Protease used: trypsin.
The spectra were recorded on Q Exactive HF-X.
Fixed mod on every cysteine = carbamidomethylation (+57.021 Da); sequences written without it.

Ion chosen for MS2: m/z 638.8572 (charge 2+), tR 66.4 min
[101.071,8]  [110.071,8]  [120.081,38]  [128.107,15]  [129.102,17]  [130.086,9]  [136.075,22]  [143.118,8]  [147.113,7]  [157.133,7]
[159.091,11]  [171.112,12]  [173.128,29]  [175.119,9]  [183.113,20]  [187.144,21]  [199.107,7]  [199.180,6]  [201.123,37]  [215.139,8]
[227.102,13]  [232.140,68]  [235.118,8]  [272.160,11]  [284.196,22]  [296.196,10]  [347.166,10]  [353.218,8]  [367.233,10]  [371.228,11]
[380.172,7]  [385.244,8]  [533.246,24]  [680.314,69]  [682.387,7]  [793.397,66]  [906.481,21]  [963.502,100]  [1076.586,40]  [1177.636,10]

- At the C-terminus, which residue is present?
  Arginine (R).

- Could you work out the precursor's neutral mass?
  Neutral mass = 2 × (m/z − 1.00728) = 1275.700 Da.

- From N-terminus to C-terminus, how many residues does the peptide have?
  It has 11 residues.

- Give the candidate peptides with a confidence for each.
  {"VTIGLLFWDGR": 0.99}

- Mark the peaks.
  y8 963.502, y5 680.314, y2 232.140, y6 793.397, y9 1076.586, imm. F 120.081, b2 201.123, a2 173.128, y4 533.246, internal IGL 284.196, internal TI-CO 187.144, y7 906.481, b2-H2O 183.113, internal IG 171.112, internal TIG 272.160, b4 371.228, imm. W 159.091, b3-H2O 296.196, y10 1177.636, y3 347.166, y1 175.119, internal TIGL 385.244, internal TI 215.139, internal IG-CO 143.118, b4-H2O 353.218

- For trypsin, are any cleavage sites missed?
  Zero missed sites.

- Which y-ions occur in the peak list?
  y1, y2, y3, y4, y5, y6, y7, y8, y9 and y10.

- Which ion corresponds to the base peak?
  That's y8 at m/z 963.502, in other words the last 8 residues (GLLFWDGR), charge 1+.

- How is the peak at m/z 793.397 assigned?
  That's y6 at m/z 793.397, in other words the last 6 residues (LFWDGR), charge 1+.